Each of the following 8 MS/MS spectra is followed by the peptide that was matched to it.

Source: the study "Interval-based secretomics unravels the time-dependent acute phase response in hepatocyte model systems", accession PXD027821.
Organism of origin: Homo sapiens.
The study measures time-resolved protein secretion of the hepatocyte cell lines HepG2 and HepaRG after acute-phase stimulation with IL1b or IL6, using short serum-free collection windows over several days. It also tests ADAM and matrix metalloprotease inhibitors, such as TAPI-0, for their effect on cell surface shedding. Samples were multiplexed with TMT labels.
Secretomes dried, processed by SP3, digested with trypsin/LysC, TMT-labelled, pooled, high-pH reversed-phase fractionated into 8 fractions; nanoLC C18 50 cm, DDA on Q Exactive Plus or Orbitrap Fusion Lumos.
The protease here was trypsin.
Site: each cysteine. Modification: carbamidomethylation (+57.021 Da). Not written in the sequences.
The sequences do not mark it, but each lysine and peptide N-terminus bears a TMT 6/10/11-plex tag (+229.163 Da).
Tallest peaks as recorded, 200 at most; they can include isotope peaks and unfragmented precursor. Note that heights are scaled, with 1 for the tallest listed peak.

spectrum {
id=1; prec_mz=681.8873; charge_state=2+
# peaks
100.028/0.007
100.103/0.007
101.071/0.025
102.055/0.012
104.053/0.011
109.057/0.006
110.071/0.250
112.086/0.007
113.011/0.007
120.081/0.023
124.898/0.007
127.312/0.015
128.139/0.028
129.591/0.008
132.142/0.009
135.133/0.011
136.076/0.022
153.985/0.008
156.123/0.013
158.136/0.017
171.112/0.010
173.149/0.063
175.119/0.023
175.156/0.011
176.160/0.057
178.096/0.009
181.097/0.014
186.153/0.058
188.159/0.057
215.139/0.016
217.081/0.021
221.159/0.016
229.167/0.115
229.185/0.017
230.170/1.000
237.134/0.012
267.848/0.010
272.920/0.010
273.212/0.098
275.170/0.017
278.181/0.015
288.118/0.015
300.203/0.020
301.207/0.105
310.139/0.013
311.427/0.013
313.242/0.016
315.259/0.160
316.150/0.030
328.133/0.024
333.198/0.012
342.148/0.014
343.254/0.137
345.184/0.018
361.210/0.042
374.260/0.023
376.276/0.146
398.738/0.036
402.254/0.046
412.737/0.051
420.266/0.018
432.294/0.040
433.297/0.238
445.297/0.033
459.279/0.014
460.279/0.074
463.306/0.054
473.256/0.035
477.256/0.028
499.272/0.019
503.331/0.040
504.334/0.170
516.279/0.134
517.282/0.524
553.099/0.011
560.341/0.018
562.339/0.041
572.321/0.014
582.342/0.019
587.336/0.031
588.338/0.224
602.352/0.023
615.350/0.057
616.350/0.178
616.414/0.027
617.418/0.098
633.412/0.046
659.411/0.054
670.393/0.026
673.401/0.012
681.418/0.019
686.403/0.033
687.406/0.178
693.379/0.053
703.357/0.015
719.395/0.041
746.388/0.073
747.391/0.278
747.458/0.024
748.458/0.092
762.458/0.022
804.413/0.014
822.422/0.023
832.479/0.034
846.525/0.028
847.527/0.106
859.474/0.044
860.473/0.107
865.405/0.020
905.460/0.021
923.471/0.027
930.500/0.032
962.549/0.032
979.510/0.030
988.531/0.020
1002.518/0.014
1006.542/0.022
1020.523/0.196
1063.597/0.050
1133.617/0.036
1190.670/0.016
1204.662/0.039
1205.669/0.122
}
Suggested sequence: LPTEMEGK (0.99)
Error: -2.2 ppm; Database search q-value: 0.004; Order not fixed by the main ion series: none
Interpreted peaks:
- 376.28: y1
- 433.30: y2
- 562.34: y3
- 693.38: y4
- 822.42: y5
- 923.47: y6
- 1020.52: y7
- 343.25: b1
- 670.39: b4
- 804.41: y5-18
- 905.46: y6-18
- 1002.52: y7-18
- 315.26: a1
- 102.06: imm. E
- 104.05: imm. M
- 230.17: whole tag
- 128.14: reporter

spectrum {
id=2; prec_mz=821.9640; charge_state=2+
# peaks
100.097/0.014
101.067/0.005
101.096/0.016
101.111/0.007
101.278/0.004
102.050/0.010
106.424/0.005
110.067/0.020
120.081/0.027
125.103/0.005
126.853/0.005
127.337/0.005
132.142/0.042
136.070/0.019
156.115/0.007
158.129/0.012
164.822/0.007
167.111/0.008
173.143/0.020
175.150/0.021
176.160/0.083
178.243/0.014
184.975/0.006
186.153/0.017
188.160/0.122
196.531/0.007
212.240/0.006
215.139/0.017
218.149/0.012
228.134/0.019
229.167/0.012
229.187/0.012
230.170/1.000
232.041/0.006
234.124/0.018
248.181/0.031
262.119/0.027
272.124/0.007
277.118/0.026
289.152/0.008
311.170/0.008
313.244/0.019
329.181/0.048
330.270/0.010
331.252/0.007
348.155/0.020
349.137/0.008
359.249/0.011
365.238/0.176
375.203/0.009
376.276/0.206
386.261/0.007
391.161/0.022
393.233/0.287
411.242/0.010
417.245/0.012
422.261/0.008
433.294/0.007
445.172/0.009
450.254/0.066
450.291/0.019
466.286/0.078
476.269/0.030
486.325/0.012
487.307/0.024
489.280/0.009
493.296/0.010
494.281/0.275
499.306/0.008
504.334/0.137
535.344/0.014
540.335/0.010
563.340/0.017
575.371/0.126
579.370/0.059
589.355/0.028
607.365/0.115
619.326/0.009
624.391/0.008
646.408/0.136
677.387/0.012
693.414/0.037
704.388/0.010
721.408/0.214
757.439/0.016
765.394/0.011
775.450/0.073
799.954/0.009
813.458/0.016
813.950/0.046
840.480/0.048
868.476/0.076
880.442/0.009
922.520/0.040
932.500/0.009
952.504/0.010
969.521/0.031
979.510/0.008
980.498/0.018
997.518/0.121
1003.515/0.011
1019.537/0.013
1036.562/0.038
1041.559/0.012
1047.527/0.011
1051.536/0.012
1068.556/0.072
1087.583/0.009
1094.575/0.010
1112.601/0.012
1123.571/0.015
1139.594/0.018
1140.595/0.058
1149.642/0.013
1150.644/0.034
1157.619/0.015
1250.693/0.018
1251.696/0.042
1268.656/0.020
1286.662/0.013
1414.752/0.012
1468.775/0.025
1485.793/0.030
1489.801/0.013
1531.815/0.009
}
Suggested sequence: YTLNFEAAQK (0.99)
Error: +0.1 ppm; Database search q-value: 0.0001; Order not fixed by the main ion series: none
Interpreted peaks:
- 376.28: y1
- 504.33: y2
- 575.37: y3
- 646.41: y4
- 775.45: y5
- 922.52: y6
- 1036.56: y7
- 1149.64: y8
- 1250.69: y9
- 393.23: b1
- 494.28: b2
- 607.37: b3
- 721.41: b4
- 868.48: b5
- 997.52: b6
- 1068.56: b7
- 1139.59: b8
- 359.25: y1-17
- 486.33: y2-18
- 487.31: y2-17
- 757.44: y5-18
- 1019.54: y7-17
- 476.27: b2-18
- 589.36: b3-18
- 979.51: b6-18
- 980.50: b6-17
- 1051.54: b7-17
- 365.24: a1
- 466.29: a2
- 579.37: a3
- 693.41: a4
- 840.48: a5
- 969.52: a6
- 813.46: parent-17^2+
- 215.14: internal TL
- 228.13: internal LN
- 234.12: internal NF-28
- 262.12: internal NF
- 272.12: internal EAA
- 277.12: internal FE
- 311.17: internal TLN-18
- 329.18: internal TLN
- 348.16: internal FEA
- 375.20: internal LNF
- 391.16: internal NFE
- 120.08: imm. F
- 230.17: whole tag

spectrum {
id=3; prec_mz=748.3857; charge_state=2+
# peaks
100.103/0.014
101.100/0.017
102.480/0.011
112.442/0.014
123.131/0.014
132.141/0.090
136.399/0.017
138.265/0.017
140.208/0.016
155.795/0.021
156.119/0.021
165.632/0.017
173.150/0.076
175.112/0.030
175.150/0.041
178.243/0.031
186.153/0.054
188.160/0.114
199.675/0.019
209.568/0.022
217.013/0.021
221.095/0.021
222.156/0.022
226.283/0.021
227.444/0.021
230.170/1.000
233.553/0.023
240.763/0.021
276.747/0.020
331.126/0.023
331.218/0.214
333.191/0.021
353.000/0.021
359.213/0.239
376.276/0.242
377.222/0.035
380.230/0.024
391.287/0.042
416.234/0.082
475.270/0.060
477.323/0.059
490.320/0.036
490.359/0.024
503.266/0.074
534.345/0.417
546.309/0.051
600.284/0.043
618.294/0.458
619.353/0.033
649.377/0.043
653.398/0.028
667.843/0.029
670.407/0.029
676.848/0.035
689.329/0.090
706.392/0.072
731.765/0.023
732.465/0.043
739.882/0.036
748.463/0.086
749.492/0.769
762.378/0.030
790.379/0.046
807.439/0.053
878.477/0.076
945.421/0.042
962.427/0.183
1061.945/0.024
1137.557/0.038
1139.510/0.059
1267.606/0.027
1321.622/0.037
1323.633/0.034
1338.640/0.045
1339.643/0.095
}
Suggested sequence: EGSDATGDGTK (0.99)
Error: +0.1 ppm; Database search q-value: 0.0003; Order not fixed by the main ion series: none
Interpreted peaks:
- 376.28: y1
- 477.32: y2
- 534.35: y3
- 649.38: y4
- 706.39: y5
- 807.44: y6
- 878.48: y7
- 1137.56: y10
- 359.21: b1
- 416.23: b2
- 503.27: b3
- 618.29: b4
- 689.33: b5
- 790.38: b6
- 962.43: b8
- 600.28: b4-18
- 331.22: a1
- 475.27: a3
- 762.38: a6
- 331.13: internal GSDA
- 230.17: whole tag

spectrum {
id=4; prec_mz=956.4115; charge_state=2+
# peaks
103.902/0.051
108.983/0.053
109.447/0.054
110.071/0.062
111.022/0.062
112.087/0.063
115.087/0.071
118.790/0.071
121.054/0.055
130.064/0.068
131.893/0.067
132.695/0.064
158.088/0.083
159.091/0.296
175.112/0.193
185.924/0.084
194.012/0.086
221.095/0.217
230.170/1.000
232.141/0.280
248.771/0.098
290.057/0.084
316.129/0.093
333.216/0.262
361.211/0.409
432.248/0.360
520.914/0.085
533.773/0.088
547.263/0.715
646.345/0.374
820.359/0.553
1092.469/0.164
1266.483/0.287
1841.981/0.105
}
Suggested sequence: MAVDGGCGDTGDWEGR (0.90)
Error: -0.3 ppm; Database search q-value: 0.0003; Order not fixed by the main ion series: V3-D4, G5-D9, T10-D12, W13-E14, G15-R16
Interpreted peaks:
- 232.14: y2
- 547.26: y4
- 820.36: y7
- 1266.48: y12
- 361.21: b1
- 432.25: b2
- 646.35: b4
- 1092.47: b9
- 333.22: a1
- 316.13: internal WE
- 112.09: imm. R-17
- 159.09: imm. W
- 230.17: whole tag

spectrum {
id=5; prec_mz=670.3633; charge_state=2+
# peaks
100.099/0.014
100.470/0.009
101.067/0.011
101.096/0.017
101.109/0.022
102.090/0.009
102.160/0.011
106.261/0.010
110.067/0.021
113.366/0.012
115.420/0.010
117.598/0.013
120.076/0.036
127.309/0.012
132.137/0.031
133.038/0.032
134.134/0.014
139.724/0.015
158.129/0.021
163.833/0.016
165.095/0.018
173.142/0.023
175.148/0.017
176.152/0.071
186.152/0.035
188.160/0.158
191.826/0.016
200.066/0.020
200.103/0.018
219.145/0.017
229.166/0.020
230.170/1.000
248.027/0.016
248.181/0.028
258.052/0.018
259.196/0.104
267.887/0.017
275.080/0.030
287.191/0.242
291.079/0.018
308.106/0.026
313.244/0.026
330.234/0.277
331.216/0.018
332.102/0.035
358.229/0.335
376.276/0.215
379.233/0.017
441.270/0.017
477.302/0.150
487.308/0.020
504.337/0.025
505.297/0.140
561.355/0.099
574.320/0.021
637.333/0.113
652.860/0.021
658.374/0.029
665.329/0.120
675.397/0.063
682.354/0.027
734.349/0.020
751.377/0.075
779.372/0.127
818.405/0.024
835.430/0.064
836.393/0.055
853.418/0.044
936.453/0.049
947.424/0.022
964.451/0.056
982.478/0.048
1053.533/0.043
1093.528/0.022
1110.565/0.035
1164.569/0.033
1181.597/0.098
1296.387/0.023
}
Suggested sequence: GAFCNGQK (0.99)
Error: +0.0 ppm; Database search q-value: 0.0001; Order not fixed by the main ion series: none
Interpreted peaks:
- 376.28: y1
- 504.34: y2
- 561.36: y3
- 675.40: y4
- 835.43: y5
- 1053.53: y7
- 287.19: b1
- 358.23: b2
- 505.30: b3
- 665.33: b4
- 779.37: b5
- 836.39: b6
- 964.45: b7
- 487.31: y2-17
- 658.37: y4-17
- 818.41: y5-17
- 947.42: b7-17
- 259.20: a1
- 330.23: a2
- 477.30: a3
- 637.33: a4
- 751.38: a5
- 936.45: a7
- 275.08: internal CN
- 308.11: internal FC
- 332.10: internal CNG
- 230.17: whole tag

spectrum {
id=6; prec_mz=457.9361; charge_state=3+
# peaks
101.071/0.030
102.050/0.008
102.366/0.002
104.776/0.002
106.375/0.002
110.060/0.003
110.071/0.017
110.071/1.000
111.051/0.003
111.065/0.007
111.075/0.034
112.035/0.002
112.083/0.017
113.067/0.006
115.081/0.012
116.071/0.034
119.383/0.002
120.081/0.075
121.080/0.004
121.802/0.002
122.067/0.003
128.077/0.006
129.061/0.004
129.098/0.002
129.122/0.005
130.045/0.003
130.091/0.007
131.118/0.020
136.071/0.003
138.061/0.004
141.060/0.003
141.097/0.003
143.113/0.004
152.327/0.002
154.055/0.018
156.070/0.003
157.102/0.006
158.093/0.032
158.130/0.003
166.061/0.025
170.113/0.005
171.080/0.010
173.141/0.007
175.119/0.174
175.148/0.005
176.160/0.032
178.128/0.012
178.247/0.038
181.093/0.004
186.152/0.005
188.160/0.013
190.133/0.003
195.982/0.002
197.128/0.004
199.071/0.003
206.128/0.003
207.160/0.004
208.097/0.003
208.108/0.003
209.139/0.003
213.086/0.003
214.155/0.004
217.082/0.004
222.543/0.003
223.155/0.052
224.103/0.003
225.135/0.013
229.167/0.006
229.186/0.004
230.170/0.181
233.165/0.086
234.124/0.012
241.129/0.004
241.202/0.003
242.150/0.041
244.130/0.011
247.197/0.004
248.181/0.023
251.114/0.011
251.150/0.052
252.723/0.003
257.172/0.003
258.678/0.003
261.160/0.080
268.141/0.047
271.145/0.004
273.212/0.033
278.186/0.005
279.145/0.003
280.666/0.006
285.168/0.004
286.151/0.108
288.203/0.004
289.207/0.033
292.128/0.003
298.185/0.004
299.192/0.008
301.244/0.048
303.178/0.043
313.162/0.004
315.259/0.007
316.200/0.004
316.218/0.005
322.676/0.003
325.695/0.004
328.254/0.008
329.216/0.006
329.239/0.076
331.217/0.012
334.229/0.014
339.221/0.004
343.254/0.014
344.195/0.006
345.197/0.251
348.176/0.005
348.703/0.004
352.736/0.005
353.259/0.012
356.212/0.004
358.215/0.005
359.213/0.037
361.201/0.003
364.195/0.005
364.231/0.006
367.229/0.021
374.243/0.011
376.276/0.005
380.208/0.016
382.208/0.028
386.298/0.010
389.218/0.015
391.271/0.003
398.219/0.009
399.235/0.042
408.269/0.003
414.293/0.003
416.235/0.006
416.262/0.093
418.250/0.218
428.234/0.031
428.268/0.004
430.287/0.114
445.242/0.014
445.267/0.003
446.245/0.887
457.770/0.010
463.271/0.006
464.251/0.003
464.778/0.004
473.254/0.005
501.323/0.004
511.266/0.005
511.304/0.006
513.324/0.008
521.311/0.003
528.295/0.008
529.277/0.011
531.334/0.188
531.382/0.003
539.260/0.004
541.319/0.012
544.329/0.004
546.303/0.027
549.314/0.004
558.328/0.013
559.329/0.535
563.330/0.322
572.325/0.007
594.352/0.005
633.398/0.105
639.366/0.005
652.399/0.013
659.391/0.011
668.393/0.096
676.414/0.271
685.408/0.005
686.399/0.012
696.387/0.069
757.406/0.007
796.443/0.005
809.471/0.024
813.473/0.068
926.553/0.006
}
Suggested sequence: SEIHLFLQR (0.99)
Error: -0.6 ppm; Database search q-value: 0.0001; Order not fixed by the main ion series: S1-E2
Interpreted peaks:
- 175.12: y1
- 303.18: y2
- 416.26: y3
- 563.33: y4
- 676.41: y5
- 813.47: y6
- 926.55: y7
- 446.25: b2
- 559.33: b3
- 696.39: b4
- 809.47: b5
- 158.09: y1-17
- 285.17: y2-18
- 286.15: y2-17
- 399.24: y3-17
- 546.30: y4-17
- 659.39: y5-17
- 796.44: y6-17
- 428.23: b2-18
- 541.32: b3-18
- 289.21: a1
- 418.25: a2
- 531.33: a3
- 668.39: a4
- 686.40: parent^2+
- 214.16: internal LQ-28
- 223.16: internal IH-28
- 233.17: internal LF-28
- 242.15: internal LQ
- 251.15: internal IH
- 261.16: internal LF
- 374.24: internal LFL
- 389.22: internal FLQ
- 398.22: internal HLF
- 511.30: internal IHLF
- 101.07: imm. Q
- 110.07: imm. H
- 120.08: imm. F
- 230.17: whole tag
- 111.08: imm. H iso1

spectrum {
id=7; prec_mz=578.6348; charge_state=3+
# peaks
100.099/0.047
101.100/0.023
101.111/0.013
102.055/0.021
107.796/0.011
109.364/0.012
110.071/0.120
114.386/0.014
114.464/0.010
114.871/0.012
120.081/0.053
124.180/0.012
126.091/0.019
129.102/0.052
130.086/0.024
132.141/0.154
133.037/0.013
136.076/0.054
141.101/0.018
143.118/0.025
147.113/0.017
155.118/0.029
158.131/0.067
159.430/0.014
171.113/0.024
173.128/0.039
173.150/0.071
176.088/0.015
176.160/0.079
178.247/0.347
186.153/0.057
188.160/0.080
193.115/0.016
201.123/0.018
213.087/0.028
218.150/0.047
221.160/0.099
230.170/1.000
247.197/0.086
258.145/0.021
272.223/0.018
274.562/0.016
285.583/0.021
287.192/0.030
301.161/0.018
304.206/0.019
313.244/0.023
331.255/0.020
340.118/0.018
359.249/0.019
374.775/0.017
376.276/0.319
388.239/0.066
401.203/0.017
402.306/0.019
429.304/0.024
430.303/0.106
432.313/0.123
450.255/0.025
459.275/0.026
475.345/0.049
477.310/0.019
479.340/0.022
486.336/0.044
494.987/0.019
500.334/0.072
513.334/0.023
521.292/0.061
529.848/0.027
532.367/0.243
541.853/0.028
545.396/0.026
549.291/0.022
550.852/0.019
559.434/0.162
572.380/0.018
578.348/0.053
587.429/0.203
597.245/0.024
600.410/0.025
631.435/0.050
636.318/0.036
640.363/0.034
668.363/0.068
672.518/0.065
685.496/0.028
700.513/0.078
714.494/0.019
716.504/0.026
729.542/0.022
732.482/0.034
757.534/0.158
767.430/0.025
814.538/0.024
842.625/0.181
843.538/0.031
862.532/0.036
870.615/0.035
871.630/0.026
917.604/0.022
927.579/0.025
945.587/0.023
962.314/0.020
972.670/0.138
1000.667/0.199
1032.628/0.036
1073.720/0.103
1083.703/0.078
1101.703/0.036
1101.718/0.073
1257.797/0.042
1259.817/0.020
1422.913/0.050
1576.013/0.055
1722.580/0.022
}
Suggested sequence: GYAFVMYCHK (0.90)
Error: -0.5 ppm; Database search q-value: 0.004; Order not fixed by the main ion series: M6-C8
Interpreted peaks:
- 376.28: y1
- 513.33: y2
- 287.19: b1
- 450.26: b2
- 521.29: b3
- 668.36: b4
- 767.43: b5
- 359.25: y1-17
- 640.36: a4
- 110.07: imm. H
- 120.08: imm. F
- 136.08: imm. Y
- 230.17: whole tag

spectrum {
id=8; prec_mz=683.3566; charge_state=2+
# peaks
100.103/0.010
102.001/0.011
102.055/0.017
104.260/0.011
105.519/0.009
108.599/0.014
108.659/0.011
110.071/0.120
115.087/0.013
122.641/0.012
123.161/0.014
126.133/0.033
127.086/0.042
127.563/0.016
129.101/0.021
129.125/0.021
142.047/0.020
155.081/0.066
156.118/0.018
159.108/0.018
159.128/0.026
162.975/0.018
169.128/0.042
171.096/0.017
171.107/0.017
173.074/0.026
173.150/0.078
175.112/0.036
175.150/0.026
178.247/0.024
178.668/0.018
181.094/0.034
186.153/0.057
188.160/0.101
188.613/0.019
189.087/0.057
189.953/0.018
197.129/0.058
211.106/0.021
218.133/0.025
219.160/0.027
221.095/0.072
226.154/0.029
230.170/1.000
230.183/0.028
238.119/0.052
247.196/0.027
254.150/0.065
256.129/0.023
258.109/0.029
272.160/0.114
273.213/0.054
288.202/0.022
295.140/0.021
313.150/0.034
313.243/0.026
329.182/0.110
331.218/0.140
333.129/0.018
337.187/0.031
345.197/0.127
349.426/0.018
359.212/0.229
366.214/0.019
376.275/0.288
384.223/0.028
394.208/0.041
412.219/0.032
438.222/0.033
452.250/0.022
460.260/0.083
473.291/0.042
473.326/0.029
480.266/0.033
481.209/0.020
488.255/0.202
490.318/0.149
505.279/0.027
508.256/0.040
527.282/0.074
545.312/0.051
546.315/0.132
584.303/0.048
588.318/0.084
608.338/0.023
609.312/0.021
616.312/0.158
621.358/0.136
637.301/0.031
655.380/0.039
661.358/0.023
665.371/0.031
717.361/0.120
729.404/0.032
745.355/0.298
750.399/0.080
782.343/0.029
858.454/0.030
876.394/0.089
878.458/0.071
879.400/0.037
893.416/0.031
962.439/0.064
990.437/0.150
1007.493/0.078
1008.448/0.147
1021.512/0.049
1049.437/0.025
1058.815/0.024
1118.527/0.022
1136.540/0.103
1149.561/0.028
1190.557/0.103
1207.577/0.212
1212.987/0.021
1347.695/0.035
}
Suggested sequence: EEQEMNK (0.99)
Error: -1.8 ppm; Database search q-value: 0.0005; Order not fixed by the main ion series: none
Interpreted peaks:
- 376.28: y1
- 490.32: y2
- 621.36: y3
- 750.40: y4
- 878.46: y5
- 1007.49: y6
- 359.21: b1
- 488.26: b2
- 616.31: b3
- 745.36: b4
- 876.39: b5
- 990.44: b6
- 473.29: y2-17
- 331.22: a1
- 460.26: a2
- 588.32: a3
- 717.36: a4
- 962.44: a6
- 102.06: imm. E
- 230.17: whole tag
- 126.13: reporter
- 129.13: reporter